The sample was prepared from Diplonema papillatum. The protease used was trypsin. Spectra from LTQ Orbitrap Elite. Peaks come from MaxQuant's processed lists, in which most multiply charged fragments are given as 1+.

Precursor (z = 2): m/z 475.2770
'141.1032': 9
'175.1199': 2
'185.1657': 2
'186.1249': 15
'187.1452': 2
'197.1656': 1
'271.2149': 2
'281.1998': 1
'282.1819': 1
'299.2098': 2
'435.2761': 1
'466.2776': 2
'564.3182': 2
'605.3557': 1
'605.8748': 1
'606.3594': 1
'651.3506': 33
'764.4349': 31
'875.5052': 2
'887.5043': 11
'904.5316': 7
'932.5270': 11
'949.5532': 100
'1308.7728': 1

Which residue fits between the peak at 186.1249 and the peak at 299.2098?
Measured gap 113.0849 versus residue mass 113.0841: a match to leucine or isoleucine (L/I).

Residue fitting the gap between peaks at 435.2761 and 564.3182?
The residue mass of glutamate (E) is 129.0426, which matches the gap of 129.0421.

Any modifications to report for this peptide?
Modified: yes (carbamidomethylation on the N-terminus).

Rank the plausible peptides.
{"(+57.02)-KLSEFLR": 0.85}

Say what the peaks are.
y1 = 175.1199, b1 = 186.1249, a2 = 271.2149, b2-H2O = 281.1998, b2-NH3 = 282.1819, b2 = 299.2098, y3 = 435.2761, p-H2O²⁺ = 466.2776, y4 = 564.3182, y5 = 651.3506, y6 = 764.4349, p = 949.5532

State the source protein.
Heat shock protein 90 (HSP-90, Q8I8Z4), residues 417 to 423.

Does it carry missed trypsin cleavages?
Total missed: 1 (after K1).